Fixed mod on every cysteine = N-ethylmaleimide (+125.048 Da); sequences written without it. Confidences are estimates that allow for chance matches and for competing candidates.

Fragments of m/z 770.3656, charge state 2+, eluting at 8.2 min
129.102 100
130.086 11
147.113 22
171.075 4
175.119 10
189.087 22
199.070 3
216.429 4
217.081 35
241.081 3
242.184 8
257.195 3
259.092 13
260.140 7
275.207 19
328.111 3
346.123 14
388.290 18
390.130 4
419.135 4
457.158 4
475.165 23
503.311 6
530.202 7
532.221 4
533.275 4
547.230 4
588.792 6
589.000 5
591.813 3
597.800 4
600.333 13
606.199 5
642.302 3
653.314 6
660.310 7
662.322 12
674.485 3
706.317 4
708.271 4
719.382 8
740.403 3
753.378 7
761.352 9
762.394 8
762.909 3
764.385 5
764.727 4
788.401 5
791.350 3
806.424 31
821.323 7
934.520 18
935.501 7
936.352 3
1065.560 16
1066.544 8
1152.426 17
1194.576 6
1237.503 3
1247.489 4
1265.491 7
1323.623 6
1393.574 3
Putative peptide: SEEEMKSSEDLKK
Chance of being right: 99%
Close rivals: none close
Modifications: none | Formula: C62H106N16O27S | Theoretical neutral mass: 1538.7134 Da | Matched intensity: 79% | Bonds covered: 10 of 12 | Protein match: Myoglobin (Mb, Q9QZ76) | Taxon: Rattus norvegicus
Fragment ions: {"y1": 147.113, "y2": 275.207, "y3": 388.290, "y4": 503.311, "y6": 719.382, "y7": 806.424, "y8": 934.520, "y9": 1065.560, "y9(2+)": 533.275, "y10": 1194.576, "y10(2+)": 597.800, "y11": 1323.623, "y11(2+)": 662.322, "b2": 217.081, "b3": 346.123, "b4": 475.165, "b5": 606.199, "b7": 821.323, "b10": 1152.426, "b11": 1265.491, "y1-H2O": 129.102, "y1-NH3": 130.086, "y2-H2O": 257.195, "y7-H2O": 788.401, "y10-H2O(2+)": 588.792, "y11-H2O(2+)": 653.314, "b2-H2O": 199.070, "b3-H2O": 328.111, "b4-H2O": 457.158, "b11-H2O": 1247.489, "a2": 189.087, "parent-H2O(2+)": 761.352, "EE-H2O internal": 241.081, "LK internal": 242.184, "EE internal": 259.092, "MK internal": 260.140, "EEM internal": 390.130, "SSED internal": 419.135}

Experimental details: Origin (species): Rattus norvegicus. Conditions of this sample: material: cardiac mitochondria; treatment: ex vivo ischemia-reperfusion; medium: hyperglycemic Krebs-Henseleit buffer. The protein sample was treated with trypsin for digestion. Mass spectrometer used: Q Exactive HF.